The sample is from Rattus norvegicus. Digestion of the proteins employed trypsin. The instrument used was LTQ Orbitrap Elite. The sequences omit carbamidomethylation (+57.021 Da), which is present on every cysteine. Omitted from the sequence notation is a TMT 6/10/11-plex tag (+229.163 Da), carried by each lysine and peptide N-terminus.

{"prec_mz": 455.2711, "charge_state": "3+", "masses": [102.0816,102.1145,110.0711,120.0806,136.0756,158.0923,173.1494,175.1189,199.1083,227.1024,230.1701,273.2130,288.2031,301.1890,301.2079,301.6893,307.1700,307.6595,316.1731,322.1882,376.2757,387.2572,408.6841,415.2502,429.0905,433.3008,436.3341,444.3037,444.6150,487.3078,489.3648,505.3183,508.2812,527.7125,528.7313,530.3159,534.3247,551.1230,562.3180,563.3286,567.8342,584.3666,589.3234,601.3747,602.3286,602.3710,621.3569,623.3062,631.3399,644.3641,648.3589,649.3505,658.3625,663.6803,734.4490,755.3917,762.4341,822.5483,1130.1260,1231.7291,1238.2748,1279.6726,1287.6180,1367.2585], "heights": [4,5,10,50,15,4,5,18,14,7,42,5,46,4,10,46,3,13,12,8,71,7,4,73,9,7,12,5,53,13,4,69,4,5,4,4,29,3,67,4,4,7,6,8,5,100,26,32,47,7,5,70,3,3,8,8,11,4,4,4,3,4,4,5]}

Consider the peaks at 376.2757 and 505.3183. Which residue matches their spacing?
The gap equals 129.0426 and corresponds to glutamate (E), which has a residue mass of 129.0426.

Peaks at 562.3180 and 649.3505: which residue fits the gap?
Gap: 87.0325 | Match: serine (S) | Residue mass: 87.0320

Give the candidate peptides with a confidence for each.
ANFSLPEK - 99%

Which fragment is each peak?
y1 = 376.28 | y2 = 505.32 | y3 = 602.37 | y3 2+ = 301.69 | b1 = 301.21 | b2 = 415.25 | b3 = 562.32 | b4 = 649.35 | b5 = 762.43 | y2-H2O = 487.31 | y3-H2O = 584.37 | b4-H2O = 631.34 | a1 = 273.21 | a2 = 387.26 | a3 = 534.32 | a4 = 621.36 | internal PE-CO = 199.11 | internal PE = 227.10 | immonium F = 120.08 | whole tag = 230.17